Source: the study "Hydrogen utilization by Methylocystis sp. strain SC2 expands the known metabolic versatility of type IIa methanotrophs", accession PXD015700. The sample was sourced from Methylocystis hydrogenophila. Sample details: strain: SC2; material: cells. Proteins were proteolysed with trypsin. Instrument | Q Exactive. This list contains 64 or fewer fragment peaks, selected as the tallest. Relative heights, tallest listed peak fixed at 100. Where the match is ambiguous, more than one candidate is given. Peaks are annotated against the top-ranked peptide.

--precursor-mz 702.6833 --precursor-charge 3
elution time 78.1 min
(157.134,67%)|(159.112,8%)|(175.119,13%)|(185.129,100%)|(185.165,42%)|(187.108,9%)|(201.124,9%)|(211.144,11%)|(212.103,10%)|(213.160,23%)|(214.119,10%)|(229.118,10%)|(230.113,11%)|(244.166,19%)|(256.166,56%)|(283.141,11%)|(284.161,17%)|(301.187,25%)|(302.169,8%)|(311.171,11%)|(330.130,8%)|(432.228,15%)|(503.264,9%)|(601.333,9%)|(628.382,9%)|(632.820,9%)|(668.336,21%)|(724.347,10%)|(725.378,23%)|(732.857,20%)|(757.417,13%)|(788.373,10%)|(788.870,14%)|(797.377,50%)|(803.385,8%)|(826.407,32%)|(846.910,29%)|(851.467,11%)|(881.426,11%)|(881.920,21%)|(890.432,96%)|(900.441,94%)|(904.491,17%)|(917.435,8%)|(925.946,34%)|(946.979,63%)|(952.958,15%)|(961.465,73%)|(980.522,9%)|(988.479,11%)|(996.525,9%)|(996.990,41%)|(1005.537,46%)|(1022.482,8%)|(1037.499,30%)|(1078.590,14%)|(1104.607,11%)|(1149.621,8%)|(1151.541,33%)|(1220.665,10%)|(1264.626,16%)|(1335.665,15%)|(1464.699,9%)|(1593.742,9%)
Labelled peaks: y2 (244.166), y3 (301.187), y4 (432.228), y5 (503.264), y7 (803.385), y8 (900.441), y9 (1037.499), y10 (1151.541), y11 (1264.626), y11++ (632.820), y12 (1335.665), y12++ (668.336), y13 (1464.699), y13++ (732.857), y16++ (890.432), y17++ (925.946), y18++ (961.465), y19++ (996.990), b2 (185.129), b3 (256.166), y3-NH3 (284.161), y13-NH3++ (724.347), y16-H2O++ (881.426), y16-NH3++ (881.920), y17-NH3++ (917.435), y18-NH3++ (952.958), y19-NH3++ (988.479), a2 (157.134), internal TV (201.124), internal PN (212.103), internal AAA (214.119)
Ranked matches:
  IAAATVDEALNHPNWAMGPK - confident
Mass error: -4.0 ppm; Share of listed intensity explained: 61%; Cleavages seen: 15 of 19; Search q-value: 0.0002; From protein: 1-deoxy-D-xylulose 5-phosphate reductoisomerase (dxr, A0A9W6GVH9); Location: 196-215; Residues the ladder does not order: T5-D7, N14-W15, P19-K20
Apparently also in the isolation window: ALAAGGLYIIGTER (2+, m/z 702.90): y1 (175.119), y7 (851.467), y10 (1078.590), y11 (1149.621), y12 (1220.665)